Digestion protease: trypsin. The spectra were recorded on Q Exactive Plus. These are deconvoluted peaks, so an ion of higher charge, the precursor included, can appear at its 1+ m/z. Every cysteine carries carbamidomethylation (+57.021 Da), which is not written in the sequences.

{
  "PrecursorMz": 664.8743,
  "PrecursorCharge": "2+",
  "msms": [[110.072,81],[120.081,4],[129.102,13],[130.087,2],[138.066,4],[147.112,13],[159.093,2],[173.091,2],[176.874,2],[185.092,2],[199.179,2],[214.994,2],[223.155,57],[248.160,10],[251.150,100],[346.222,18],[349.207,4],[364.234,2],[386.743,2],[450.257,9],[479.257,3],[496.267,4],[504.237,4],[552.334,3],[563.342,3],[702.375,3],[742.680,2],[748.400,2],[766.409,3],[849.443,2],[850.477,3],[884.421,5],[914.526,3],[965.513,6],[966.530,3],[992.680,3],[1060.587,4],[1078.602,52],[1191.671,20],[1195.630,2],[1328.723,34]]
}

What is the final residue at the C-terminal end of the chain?
It is lysine (K).

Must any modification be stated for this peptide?
No, none to report.

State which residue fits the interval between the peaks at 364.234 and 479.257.
Gap of 115.023 observed, consistent with residue mass 115.027 for aspartate (D).

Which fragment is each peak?
110.072: immonium H; 129.102: y1-H2O+; 130.087: y1-NH3+; 147.112: y1+; 223.155: a2+; 248.160: y2+; 251.150: b2+; 346.222: b3-H2O+; 349.207: y3+; 364.234: b3+; 450.257: y4+; 479.257: b4+; 563.342: y5+; 748.400: b7-H2O+; 766.409: b7+; 850.477: y8+; 965.513: y9+; 1060.587: y10-H2O+; 1078.602: y10+; 1191.671: y11+

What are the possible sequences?
HLLDSVTLTTTK
Reliability: 0.99